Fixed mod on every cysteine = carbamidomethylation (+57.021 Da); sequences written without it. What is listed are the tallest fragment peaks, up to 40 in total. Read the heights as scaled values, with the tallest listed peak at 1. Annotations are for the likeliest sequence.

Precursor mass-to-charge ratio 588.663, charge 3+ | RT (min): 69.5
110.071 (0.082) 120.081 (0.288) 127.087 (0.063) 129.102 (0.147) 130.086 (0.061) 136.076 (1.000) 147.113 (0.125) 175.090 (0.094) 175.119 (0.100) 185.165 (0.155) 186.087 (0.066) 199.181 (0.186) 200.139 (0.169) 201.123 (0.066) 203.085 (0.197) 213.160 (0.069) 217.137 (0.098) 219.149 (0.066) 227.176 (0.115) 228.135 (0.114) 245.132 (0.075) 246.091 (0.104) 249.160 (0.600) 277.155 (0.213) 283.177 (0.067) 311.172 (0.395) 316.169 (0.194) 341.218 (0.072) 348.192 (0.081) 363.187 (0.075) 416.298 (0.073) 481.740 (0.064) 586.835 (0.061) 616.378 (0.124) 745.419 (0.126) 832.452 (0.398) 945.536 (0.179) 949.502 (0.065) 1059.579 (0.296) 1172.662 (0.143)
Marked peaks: y1-18 at 129.102, y1-17 at 130.086, imm(Y) at 136.076, y1 at 147.113, int AM-28 at 175.090, int LL-28 at 199.181, y3-17^2+ at 200.139, int LS at 201.123, int AM at 203.085, int ML-28 at 217.137, int LL at 227.176, int LN at 228.135, int ML at 245.132, a2 at 249.160, b2 at 277.155, int LAM at 316.169, int LLN at 341.218, b3 at 348.192, y3 at 416.298, y10^2+ at 586.835, y5 at 616.378, y6 at 745.419, y7 at 832.452, y8 at 945.536, y9 at 1059.579, y10 at 1172.662
Peptide call: YLAMLLNLSEAEIRK [99%]
Modifications: none | Explained intensity: 75% | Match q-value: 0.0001 | Source protein: Carbamoyl-phosphate synthase large subunit (carB, A0A857DFD0) | Location: 497-511 | Protein's organism: Dehalobacter restrictus | Measured neutral mass: 1762.967 Da | Stretches of unproven order: Y1-L2, M4-L5, A11-E12, I13-R14

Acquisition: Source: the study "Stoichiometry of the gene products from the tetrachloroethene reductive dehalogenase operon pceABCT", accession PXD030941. Sample species: Dehalobacter restrictus. Protease: trypsin. Spectra were recorded on Orbitrap Exploris 480 using HCD fragmentation.